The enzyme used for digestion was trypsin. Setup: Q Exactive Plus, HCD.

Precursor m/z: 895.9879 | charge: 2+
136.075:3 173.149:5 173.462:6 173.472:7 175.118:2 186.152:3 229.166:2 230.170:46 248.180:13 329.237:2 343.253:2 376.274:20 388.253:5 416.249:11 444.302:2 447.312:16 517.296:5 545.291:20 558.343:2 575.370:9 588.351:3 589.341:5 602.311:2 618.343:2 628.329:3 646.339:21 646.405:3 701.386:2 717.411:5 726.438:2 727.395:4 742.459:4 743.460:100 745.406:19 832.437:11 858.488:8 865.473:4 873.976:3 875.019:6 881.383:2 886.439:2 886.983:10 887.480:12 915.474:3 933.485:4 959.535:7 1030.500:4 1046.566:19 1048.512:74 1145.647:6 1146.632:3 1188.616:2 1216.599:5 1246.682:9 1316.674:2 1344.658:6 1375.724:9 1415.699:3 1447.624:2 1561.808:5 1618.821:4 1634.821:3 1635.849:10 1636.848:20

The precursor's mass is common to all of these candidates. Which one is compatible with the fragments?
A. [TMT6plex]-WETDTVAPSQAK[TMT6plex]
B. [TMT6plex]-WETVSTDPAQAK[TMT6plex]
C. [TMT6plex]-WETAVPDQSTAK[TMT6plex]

B fits best. b and y ions matched to peaks: 12 for A, 20 for B and 10 for C.

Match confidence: 99%
Interpreted peaks: 230.170 is whole tag; 376.274 is y1; 388.253 is a1; 416.249 is b1; 447.312 is y2; 517.296 is a2; 545.291 is b2; 558.343 is y3-NH3; 575.370 is y3; 618.343 is a3; 628.329 is b3-H2O; 646.339 is b3; 646.405 is y4; 717.411 is a4; 726.438 is y5-NH3; 727.395 is b4-H2O; 743.460 is y5; 745.406 is b4; 832.437 is b5; 858.488 is y6; 886.983 is precursor-H2O++; 887.480 is precursor-NH3++; 915.474 is b6-H2O; 933.485 is b6; 959.535 is y7; 1030.500 is b7-H2O; 1046.566 is y8; 1048.512 is b7; 1216.599 is b9; 1246.682 is y10; 1344.658 is b10; 1375.724 is y11; 1415.699 is b11